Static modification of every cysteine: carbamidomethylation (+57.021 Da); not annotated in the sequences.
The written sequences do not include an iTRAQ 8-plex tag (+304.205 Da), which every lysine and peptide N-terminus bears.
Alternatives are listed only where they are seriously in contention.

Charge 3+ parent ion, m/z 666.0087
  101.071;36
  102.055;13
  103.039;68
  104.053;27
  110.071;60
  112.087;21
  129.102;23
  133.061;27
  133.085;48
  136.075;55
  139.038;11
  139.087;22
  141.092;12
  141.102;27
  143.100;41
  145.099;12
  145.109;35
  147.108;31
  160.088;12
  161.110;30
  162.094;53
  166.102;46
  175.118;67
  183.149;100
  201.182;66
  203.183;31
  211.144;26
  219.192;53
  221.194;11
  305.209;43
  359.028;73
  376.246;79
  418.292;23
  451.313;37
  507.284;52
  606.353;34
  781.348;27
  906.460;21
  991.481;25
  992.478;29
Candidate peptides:
#1 AMVQDGVPIEEAYNR - 0.99
Modified residues: only the fixed ones; Chemical formula: C79[13C]7H138N23[15N]O28S; Calculated mass: 1995.0038 Da; Precursor error: +0.2 ppm; Bonds covered: 7 of 14; Protein: Malic enzyme (Men-b, E1JIZ4); Organism: Drosophila melanogaster; Measured neutral mass: 1995.004 Da
Peaks accounted for: b1 (376.246) | y1 (175.118) | imm Y (136.075) | b2 (507.284) | intact tag (305.209) | imm Q (101.071) | b3 (606.353) | y8 M+1 (992.478) | y6 (781.348) | imm M (104.053) | y8 (991.481) | b6 (906.460) | imm R-NH3 (112.087) | imm E (102.055)

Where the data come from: Taxonomy: Drosophila melanogaster. The sample: material: male reproductive system (testis, accessory gland, ejaculatory duct, ejaculatory bulb); extract: TiO2 phosphopeptide enrichment; mixed conditions: Wolbachia wMel-infected and uninfected males, 3 replicates each. Proteolysis: trypsin. Fragmentation was carried out by HCD, with Q Exactive HF as the instrument.